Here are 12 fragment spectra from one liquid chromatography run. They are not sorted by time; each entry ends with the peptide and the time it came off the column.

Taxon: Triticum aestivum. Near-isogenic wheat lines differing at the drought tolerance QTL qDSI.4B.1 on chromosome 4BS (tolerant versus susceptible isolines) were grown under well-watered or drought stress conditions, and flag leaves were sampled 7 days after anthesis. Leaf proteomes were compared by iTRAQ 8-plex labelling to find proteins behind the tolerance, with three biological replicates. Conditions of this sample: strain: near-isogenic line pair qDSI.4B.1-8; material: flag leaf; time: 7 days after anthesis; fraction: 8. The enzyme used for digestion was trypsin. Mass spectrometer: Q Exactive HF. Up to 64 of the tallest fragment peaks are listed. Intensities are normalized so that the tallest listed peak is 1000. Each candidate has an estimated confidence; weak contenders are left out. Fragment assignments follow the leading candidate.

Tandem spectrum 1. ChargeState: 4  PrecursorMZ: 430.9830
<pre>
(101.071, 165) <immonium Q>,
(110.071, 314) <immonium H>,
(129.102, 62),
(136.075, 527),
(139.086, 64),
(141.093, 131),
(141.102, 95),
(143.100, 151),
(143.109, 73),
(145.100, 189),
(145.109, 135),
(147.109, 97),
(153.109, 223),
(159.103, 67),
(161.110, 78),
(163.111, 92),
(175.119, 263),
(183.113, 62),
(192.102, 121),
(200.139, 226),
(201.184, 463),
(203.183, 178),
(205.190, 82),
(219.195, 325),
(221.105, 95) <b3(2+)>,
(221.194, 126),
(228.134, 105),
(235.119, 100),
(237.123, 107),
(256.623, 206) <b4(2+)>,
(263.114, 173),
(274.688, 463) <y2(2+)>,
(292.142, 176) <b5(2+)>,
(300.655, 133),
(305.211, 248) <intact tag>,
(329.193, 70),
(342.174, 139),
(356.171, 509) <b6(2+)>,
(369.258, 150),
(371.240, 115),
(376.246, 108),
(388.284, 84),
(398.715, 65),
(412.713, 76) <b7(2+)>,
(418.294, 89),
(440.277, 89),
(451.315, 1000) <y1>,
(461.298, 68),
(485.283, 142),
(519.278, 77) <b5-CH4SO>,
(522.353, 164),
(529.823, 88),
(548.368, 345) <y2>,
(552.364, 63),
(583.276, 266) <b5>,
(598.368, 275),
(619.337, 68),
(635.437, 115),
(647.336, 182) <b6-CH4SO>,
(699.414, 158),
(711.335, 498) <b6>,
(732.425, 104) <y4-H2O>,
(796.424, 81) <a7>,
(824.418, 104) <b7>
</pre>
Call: RHM[Oxidation]AAQIFSDPK[iTRAQ8plex] - 98%
tR = 24.5 min

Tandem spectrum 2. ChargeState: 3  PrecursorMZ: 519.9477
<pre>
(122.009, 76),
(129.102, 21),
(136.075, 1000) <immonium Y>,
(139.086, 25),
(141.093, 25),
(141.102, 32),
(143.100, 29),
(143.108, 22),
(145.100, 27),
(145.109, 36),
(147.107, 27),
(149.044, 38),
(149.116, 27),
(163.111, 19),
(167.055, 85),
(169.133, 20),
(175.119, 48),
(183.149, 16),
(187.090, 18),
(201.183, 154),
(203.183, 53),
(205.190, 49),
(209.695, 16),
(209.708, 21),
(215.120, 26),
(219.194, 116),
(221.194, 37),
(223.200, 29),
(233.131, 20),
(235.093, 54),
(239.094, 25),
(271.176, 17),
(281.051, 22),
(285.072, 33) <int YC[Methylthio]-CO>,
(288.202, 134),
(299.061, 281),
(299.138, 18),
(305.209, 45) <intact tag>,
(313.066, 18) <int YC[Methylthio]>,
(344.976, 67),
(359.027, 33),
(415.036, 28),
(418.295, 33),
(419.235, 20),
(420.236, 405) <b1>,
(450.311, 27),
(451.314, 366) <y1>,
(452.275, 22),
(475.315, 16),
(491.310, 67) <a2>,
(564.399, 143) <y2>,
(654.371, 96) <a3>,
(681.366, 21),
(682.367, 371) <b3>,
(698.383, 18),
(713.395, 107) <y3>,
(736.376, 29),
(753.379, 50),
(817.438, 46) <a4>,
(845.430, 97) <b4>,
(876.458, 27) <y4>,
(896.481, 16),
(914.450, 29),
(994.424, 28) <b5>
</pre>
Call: [iTRAQ8plex]-DVYYC[Methylthio]LK[iTRAQ8plex] - 95%
tR = 55.4 min

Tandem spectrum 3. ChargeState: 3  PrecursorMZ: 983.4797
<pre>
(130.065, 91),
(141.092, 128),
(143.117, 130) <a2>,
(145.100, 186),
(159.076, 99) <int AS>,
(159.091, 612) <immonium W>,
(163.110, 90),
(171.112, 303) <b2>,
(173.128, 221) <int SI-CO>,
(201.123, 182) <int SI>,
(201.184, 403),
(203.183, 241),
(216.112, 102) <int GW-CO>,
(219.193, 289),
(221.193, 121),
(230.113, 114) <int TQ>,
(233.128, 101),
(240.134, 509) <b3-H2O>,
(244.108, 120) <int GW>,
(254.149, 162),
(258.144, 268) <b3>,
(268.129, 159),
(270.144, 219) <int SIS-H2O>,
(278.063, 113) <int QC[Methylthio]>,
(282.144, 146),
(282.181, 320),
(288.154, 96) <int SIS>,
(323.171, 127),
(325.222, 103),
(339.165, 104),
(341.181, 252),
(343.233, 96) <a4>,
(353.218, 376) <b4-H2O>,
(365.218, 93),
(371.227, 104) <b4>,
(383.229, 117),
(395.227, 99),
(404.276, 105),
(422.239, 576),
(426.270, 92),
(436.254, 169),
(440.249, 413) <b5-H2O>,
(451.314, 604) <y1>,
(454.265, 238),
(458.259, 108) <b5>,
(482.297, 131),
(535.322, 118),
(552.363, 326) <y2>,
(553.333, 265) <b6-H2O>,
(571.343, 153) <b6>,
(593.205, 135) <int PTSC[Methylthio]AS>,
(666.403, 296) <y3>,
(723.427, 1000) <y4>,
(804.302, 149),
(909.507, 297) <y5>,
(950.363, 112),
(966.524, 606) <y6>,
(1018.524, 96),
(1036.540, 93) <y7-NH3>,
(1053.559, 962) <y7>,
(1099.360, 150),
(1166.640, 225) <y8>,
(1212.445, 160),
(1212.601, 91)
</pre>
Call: VASISLPTSC[Methylthio]ASAGTQC[Methylthio]LISGWGNTK[iTRAQ8plex] - 99%
tR = 74.8 min

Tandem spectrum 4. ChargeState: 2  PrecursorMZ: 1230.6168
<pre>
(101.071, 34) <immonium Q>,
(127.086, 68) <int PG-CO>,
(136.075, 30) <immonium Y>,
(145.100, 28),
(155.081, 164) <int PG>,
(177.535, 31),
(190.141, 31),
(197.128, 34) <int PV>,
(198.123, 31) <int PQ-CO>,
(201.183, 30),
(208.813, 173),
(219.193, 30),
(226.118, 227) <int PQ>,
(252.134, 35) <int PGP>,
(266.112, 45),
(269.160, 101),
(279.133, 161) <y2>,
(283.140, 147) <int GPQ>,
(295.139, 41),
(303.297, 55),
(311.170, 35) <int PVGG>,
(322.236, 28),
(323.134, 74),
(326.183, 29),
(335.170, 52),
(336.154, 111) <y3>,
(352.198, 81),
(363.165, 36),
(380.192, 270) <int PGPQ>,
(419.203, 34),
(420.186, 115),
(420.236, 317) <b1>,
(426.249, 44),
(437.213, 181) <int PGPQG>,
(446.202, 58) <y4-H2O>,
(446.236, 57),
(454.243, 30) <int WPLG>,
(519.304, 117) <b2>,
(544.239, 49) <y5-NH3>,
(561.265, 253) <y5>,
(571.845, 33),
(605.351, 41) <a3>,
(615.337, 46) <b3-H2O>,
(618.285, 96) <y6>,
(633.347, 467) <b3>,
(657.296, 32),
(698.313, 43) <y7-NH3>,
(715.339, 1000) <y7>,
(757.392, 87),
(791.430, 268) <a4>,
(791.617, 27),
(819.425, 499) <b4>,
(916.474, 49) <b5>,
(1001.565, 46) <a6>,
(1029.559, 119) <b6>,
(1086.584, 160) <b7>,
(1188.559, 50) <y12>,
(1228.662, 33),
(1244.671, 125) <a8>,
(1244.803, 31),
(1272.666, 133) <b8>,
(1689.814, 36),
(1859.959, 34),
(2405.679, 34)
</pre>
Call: [iTRAQ8plex]-DVNWPLGWPVGGYPGPQGPY - 99%
tR = 76.2 min

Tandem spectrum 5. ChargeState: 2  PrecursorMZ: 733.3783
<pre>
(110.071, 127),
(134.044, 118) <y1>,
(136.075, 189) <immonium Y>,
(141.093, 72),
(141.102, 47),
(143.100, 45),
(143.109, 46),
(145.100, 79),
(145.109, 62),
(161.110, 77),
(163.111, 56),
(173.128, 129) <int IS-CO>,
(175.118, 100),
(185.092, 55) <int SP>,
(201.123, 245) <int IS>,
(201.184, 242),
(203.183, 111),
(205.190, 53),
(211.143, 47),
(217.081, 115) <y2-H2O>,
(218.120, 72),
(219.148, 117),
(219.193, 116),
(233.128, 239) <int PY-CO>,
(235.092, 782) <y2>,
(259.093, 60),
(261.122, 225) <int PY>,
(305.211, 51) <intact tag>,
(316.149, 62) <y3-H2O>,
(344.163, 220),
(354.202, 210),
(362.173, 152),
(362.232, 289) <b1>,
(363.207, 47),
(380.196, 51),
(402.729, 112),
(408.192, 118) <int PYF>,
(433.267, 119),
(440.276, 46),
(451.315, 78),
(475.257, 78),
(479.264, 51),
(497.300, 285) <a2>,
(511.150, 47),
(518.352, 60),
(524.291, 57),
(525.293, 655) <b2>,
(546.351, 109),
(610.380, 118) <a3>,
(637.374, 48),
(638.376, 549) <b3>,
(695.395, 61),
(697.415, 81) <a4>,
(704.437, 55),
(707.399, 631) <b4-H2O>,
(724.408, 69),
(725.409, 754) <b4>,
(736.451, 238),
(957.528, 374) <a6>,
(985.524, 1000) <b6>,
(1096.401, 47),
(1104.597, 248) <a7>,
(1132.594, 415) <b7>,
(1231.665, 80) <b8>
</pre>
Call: [iTRAQ8plex]-GYISPYFVTD - 99%
tR = 67.0 min

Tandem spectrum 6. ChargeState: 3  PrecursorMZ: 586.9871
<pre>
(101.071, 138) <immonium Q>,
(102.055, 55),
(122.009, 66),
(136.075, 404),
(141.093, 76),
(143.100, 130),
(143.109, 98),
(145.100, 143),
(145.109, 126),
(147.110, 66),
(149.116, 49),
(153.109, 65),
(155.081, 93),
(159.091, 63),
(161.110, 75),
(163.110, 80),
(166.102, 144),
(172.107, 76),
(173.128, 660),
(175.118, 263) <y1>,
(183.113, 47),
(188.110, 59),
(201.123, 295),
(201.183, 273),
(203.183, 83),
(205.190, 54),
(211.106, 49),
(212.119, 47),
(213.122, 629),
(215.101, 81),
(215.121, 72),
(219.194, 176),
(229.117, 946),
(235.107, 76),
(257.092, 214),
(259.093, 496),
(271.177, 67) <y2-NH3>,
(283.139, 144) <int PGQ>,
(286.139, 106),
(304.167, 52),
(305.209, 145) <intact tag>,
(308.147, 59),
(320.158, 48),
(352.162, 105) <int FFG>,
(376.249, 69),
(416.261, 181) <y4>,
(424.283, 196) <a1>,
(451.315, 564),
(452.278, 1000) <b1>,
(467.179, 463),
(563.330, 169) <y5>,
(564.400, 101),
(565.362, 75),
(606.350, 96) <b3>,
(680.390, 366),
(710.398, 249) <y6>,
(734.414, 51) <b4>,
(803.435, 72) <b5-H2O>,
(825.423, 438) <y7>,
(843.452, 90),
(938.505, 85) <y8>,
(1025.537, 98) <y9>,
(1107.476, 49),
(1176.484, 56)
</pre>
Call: [iTRAQ8plex]-FPGQSIDFFGALR - 99%
tR = 74.2 min

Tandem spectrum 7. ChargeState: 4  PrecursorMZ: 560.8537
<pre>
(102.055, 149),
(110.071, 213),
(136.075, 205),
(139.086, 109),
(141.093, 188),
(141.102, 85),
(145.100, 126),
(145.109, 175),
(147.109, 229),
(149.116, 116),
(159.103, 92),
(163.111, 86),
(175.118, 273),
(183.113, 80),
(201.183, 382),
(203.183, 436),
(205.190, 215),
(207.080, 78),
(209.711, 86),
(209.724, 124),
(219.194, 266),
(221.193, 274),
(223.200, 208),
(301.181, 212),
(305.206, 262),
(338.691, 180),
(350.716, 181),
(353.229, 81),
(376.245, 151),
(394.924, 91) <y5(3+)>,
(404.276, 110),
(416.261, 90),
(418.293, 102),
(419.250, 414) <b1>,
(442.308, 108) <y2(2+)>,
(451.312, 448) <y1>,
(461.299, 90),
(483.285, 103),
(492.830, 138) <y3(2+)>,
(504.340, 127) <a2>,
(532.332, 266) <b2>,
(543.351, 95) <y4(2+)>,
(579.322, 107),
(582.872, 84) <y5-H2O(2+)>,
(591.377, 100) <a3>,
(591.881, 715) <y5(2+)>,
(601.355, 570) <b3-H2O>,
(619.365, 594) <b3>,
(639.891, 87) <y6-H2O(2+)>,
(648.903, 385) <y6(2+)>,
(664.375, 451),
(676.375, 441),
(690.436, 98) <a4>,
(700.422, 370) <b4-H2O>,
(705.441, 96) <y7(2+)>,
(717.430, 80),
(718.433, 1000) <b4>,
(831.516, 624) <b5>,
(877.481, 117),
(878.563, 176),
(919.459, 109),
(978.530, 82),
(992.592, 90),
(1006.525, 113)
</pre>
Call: [iTRAQ8plex]-NLSVIINPTTK[iTRAQ8plex]K[iTRAQ8plex] - 90%
tR = 44.5 min

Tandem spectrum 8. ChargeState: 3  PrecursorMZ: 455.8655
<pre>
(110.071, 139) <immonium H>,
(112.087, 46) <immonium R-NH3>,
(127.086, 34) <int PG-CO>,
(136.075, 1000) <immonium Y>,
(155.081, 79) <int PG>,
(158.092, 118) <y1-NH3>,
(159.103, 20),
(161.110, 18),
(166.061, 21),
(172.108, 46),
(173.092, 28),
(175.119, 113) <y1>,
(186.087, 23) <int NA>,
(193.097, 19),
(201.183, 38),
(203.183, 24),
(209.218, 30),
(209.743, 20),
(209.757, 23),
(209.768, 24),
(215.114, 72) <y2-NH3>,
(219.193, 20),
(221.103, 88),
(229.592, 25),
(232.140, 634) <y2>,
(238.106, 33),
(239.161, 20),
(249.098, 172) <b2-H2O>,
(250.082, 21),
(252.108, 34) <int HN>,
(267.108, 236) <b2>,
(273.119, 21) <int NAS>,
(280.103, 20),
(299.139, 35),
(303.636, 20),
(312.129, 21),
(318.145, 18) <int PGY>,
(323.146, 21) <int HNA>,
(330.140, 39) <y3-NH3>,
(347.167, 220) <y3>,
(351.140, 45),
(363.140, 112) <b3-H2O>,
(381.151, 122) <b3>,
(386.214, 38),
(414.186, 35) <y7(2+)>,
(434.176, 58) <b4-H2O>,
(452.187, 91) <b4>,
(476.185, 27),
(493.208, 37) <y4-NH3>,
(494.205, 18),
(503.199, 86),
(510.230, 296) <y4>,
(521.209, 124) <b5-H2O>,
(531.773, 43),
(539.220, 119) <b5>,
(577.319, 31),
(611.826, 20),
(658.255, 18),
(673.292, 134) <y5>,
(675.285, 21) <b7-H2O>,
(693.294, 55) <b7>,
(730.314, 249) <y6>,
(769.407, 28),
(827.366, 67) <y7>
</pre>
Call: EHNASPGYYDGR - 99%
tR = 16.3 min

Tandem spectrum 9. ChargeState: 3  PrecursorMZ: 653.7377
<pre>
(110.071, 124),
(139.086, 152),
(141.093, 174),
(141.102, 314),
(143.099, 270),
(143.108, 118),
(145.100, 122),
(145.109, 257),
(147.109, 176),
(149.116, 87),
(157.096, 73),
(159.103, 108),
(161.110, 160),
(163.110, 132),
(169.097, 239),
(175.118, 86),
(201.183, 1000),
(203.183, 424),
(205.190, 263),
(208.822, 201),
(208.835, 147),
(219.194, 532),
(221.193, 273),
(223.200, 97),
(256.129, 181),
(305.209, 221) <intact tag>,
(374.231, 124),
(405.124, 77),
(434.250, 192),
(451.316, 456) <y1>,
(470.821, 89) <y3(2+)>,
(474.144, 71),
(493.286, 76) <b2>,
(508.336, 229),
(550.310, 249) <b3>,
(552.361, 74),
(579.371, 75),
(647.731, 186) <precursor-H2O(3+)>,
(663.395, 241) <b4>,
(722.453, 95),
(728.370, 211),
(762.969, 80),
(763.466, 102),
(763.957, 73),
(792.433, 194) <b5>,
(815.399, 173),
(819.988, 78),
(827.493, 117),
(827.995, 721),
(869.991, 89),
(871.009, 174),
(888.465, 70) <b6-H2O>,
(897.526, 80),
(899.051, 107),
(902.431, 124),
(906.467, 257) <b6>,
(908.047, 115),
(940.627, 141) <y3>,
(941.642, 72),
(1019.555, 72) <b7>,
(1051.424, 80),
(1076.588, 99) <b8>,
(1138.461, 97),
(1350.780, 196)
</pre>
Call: [iTRAQ8plex]-STGIENIGK[iTRAQ8plex]K[iTRAQ8plex] - 99%
tR = 26.4 min

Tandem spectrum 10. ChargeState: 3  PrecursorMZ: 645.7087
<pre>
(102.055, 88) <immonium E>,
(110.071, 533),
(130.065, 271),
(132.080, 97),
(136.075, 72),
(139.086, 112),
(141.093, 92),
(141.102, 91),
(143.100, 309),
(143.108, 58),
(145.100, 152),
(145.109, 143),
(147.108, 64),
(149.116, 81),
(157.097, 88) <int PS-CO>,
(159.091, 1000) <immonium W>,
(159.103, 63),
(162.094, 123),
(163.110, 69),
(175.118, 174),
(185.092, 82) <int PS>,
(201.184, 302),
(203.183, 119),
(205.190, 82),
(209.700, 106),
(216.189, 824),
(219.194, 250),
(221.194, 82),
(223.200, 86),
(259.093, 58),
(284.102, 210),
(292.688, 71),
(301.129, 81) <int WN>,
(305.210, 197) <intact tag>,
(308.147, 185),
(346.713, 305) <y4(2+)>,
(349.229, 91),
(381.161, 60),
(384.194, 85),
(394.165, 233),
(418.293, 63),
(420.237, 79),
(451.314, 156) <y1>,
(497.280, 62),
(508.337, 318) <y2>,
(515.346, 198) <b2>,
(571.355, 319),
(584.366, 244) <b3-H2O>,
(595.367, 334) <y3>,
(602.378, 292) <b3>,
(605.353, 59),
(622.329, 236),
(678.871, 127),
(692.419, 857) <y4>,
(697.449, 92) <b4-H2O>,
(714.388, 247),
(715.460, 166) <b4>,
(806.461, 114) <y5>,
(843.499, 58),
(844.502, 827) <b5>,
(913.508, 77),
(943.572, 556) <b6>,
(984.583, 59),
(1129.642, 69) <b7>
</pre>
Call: [iTRAQ8plex]-PISIEVWNPSGK[iTRAQ8plex] - 99%
tR = 62.7 min

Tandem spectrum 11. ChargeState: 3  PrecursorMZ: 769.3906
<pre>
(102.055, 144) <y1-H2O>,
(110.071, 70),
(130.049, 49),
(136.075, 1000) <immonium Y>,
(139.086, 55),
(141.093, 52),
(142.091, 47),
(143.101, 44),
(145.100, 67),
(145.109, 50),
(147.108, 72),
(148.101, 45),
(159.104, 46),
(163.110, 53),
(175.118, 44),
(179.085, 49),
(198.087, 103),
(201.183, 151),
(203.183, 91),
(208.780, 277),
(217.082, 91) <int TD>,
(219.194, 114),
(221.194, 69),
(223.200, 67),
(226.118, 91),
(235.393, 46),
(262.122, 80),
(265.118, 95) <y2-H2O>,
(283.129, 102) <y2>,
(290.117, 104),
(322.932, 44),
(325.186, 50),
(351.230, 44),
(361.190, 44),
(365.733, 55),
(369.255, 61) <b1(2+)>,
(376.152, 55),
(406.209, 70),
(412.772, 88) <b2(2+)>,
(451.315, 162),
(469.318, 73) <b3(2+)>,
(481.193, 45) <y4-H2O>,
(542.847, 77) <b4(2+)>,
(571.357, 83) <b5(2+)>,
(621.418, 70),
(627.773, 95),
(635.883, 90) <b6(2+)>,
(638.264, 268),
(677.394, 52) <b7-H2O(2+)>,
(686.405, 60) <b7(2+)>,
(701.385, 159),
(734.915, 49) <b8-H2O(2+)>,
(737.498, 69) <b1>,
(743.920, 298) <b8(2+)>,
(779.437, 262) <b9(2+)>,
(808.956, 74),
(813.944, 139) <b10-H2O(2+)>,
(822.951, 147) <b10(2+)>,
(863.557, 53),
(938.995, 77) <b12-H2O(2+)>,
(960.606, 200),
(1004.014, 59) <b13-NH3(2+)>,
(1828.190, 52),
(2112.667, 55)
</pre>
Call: [iTRAQ8plex]-K[iTRAQ8plex]SLFGETDASYSEYT - 99%
tR = 54.8 min

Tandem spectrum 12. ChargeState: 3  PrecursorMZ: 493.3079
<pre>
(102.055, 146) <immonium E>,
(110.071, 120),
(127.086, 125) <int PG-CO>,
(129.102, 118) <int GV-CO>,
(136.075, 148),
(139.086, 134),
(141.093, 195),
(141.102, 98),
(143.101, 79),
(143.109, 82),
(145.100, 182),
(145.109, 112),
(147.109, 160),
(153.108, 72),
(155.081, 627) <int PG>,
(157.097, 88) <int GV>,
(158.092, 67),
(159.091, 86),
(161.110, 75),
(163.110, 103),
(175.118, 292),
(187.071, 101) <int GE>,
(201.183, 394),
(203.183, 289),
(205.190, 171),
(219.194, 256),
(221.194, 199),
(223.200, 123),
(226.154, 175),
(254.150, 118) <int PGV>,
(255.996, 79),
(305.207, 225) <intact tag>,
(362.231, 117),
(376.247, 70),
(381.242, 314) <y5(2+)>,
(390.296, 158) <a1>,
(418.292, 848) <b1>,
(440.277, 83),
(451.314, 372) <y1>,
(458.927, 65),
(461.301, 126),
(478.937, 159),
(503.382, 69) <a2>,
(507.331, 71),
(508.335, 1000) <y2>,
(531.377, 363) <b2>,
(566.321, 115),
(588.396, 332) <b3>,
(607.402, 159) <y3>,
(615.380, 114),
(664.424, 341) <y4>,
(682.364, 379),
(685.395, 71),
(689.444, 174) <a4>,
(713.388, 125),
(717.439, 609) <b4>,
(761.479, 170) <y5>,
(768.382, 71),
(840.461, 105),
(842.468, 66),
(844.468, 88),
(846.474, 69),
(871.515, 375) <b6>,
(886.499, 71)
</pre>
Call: [iTRAQ8plex]-LIGEPGVGK[iTRAQ8plex] - 90%
tR = 37.6 min